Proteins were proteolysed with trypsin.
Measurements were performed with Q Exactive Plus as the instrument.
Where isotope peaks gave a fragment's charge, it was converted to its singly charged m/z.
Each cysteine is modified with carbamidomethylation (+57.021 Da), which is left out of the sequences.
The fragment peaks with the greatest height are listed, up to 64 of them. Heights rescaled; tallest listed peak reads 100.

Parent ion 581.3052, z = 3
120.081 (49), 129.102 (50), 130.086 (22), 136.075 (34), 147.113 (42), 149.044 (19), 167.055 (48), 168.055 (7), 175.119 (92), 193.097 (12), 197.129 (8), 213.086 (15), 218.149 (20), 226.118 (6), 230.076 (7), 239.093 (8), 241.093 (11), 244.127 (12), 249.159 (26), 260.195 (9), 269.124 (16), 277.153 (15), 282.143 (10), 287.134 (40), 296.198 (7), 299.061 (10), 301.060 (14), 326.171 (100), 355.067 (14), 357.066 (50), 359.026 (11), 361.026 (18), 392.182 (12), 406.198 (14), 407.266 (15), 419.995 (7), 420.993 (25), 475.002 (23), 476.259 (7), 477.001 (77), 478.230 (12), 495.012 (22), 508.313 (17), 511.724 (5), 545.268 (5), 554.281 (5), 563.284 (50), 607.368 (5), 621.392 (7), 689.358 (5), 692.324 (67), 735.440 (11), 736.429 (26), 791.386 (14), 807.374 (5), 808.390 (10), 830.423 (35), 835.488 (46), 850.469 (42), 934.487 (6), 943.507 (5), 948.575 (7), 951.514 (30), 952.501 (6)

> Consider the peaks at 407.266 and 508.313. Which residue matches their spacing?
Observed 101.047, residue mass 101.048, matched to threonine (T).

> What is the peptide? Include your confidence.
DKAYVDVTDNLTFLK
Match confidence: 99%

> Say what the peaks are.
120.08: immonium F; 129.10: y1-H2O; 130.09: y1-NH3; 136.08: immonium Y; 147.11: y1; 226.12: b2-H2O; 244.13: b2; 260.20: y2; 407.27: y3; 476.26: y8^2+; 478.23: b4; 508.31: y4; 621.39: y5; 692.32: b6; 735.44: y6; 791.39: b7; 850.47: y7; 934.49: y8-NH3; 951.51: y8

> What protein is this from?
S9 family peptidase (BKM63_08090, A0A1J7BVX4), residues 319 to 333 (shared; other genes: 1).